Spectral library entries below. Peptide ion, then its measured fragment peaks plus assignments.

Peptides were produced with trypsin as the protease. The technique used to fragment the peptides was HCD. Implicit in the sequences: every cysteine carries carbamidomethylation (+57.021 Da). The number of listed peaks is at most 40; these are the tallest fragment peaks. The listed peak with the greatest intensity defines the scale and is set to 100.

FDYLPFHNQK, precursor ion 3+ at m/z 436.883
136.076[98] <immonium Y>
143.118[57]
147.113[15] <y1>
171.112[23]
201.124[20]
214.635[18]
217.098[34]
217.134[26]
229.256[13]
231.114[13]
235.108[40] <a2>
248.139[13]
249.159[41]
251.102[100]
255.147[23]
263.103[22] <b2>
279.097[52]
283.942[12]
337.178[23] <y5++>
343.192[19]
385.699[74] <y6++>
389.214[27] <y3>
428.259[85]
464.624[12]
526.273[46] <y4>
575.330[43]
673.341[15] <y5>
674.351[18]
703.386[22]
744.442[42]
770.395[93] <y6>
1197.360[23]
Match probability: 99%

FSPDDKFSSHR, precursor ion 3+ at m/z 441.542
147.113[10]
158.092[3] <y1-NH3>
162.091[8]
171.113[7]
175.119[18] <y1>
199.107[5]
200.140[5]
207.112[21] <a2>
213.087[4]
226.154[14]
235.107[4] <b2>
244.167[4]
328.114[6] <int. PDD>
363.509[13] <y9+++>
363.837[7]
377.697[20]
399.207[4] <y3>
409.218[4]
423.804[6]
424.230[4]
432.741[8]
433.237[13]
438.717[5] <y7++>
486.242[13] <y4>
496.230[4] <y8++>
544.757[6] <y9++>
545.257[8] <y9++ 13C>
556.286[24]
588.271[4] <y10++>
633.311[18] <y5>
639.318[5]
654.399[4]
657.333[44]
736.379[5]
737.374[5]
754.386[100]
761.400[4] <y6>
876.422[5] <y7>
991.453[6] <y8>
1197.593[5]
Match probability: 99%

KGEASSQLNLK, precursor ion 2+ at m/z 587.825
129.102[100] <y1-H2O>
130.086[26] <y1-NH3>
147.113[44] <y1>
169.097[8] <b2-NH3>
186.124[11] <b2>
187.071[6] <int. GE>
200.140[6] <int. LN-CO>
228.134[8] <int. LN>
242.186[5] <y2-H2O>
260.197[24] <y2>
297.156[6] <b3-H2O>
298.138[7] <b3-NH3>
315.165[7] <b3>
335.662[5] <b7-H2O++>
357.214[12] <y3-NH3>
374.239[22] <y3>
386.204[5] <b4>
401.208[4] <b8++>
487.318[14] <y4>
560.246[5]
578.819[9] <precursor-H2O++>
579.313[18] <precursor-NH3++>
659.837[4]
671.308[7]
673.323[5]
688.325[27] <b7>
702.417[10] <y6>
703.408[5]
773.417[7] <a8>
784.382[5] <b8-NH3>
789.447[23] <y7>
801.409[26] <b8>
860.481[19] <y8>
898.432[10] <b9-NH3>
900.452[5]
915.450[32] <b9>
989.530[16] <y9>
1000.525[5]
1028.537[15] <b10>
1046.546[61] <y10>
Match probability: 99%

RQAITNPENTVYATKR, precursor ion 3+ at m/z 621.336
173.093[6] <int. AT>
175.119[15] <y1>
199.108[16] <int. PE-CO>
200.140[10]
216.098[7] <int. TN>
220.290[6]
227.102[31] <int. PE>
276.155[9]
312.157[9]
341.144[7] <int. NPE>
373.208[59]
405.347[7]
469.288[17] <b4>
475.298[20] <y4>
488.235[8]
526.317[7]
540.267[24]
552.329[8] <b5-H2O>
563.786[7]
570.340[12] <b5>
590.310[8]
601.317[11]
603.808[7]
611.820[18]
638.362[61] <y5>
640.346[8]
656.383[15] <a6>
667.347[9] <b6-NH3>
684.378[100] <b6>
716.344[7]
737.430[22] <y6>
838.479[20] <y7>
839.465[13]
910.473[22] <b8>
912.468[64]
952.516[43] <y8>
1024.503[8]
1082.569[9]
1157.272[6]
1185.827[6]
Match probability: 99%

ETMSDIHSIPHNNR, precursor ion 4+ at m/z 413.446
157.096[15]
160.128[10]
161.003[11]
166.061[12]
173.129[22]
185.092[34]
191.085[15]
205.101[11]
207.088[9] <int. HS-H2O>
225.098[29] <int. HS>
251.149[15] <int. IH>
251.660[14]
270.637[13] <y4++>
283.688[11]
319.162[66] <y5++>
325.502[41] <y8+++>
338.180[15] <int. IHS>
363.198[13] <y9+++>
403.203[33] <y3>
407.883[23]
430.549[29] <y11+++>
453.205[13]
478.750[18]
487.749[39] <y8++>
489.441[10]
522.222[12]
540.259[32] <y4>
566.361[15]
635.315[18]
637.316[100] <y5>
645.326[15] <y11++>
678.364[12]
750.398[22] <y6>
794.133[10]
837.432[43] <y7>
838.422[14]
974.491[11] <y8>
988.630[10]
1197.724[10]
Match probability: 99%

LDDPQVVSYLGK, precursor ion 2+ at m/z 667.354
147.113[29] <y1>
183.113[19]
201.123[100] <a2>
204.134[41] <y2>
215.140[10]
216.098[22]
226.083[22]
226.118[35] <int. PQ>
229.118[59] <b2>
243.135[14]
244.093[35]
246.180[25]
317.216[15] <y3>
325.190[21] <int. PQV>
333.173[13]
339.029[12]
343.160[22]
344.147[16] <b3>
355.125[15]
357.216[11]
375.132[19]
424.257[11] <int. PQVV>
480.283[11] <y4>
486.248[11]
487.263[15] <y9-NH3++>
495.790[23] <y9++>
504.266[29]
567.312[33] <y5>
617.349[38]
730.435[24]
765.450[38] <y7>
861.473[35]
876.490[14] <y8-NH3>
888.509[12]
893.490[14]
982.760[10]
990.545[34] <y9>
1091.490[14]
1104.560[33]
1106.553[11]
Match probability: 99%